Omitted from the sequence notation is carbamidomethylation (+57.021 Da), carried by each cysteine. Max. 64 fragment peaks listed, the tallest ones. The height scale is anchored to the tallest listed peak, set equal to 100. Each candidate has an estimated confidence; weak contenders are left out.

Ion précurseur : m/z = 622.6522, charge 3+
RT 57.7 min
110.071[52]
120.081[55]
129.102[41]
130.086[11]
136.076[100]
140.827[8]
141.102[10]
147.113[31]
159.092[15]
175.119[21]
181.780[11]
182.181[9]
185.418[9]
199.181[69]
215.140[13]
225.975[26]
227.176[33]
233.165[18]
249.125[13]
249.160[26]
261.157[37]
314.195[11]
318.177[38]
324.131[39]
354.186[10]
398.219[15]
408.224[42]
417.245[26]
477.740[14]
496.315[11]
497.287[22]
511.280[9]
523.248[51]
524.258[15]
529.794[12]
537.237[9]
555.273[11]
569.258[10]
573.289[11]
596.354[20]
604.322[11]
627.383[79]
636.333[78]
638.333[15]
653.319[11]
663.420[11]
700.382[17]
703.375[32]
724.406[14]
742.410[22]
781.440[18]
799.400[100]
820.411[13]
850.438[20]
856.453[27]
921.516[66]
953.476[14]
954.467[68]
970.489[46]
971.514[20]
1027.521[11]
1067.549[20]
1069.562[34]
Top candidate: IFHVVQDDLYIDFGGK, 99%
Modifications: none
Elemental formula: C88H128N20O25
Monoisotopic mass: 1864.9359 Da
Error: -0.6 ppm
Explained intensity: 46%
Backbone bonds with an ion: 12 of 15
Peak identities:
110.071  imm. H
120.081  imm. F
129.102  y1-H2O
130.086  y1-NH3
136.076  imm. Y
147.113  y1
233.165  a2
261.157  b2
398.219  b3
408.224  y4
477.740  b8++
497.287  b4
523.248  y5
596.354  b5
636.333  y6
724.406  b6
799.400  y7
954.467  b8
1027.521  y9
1067.549  b9
Probable co-eluting peptide: LITSVADVVNNDPLVGNK, 3+, precursor 623.34. Ions: b2 227.176, y3 318.177, y4 417.245, y6 627.383, y7 742.410, y8 856.453, y9 970.489, y10 1069.562

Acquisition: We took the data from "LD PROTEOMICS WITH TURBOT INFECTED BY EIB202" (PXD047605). Sample organism: Scophthalmus maximus. Experimental condition: material: liver lipid droplets; time: 48 hours post-injection; treatment: PBS injection (control). Digestion protease: trypsin. The peptide ions were fragmented by HCD; the mass spectrometer was Q Exactive HF.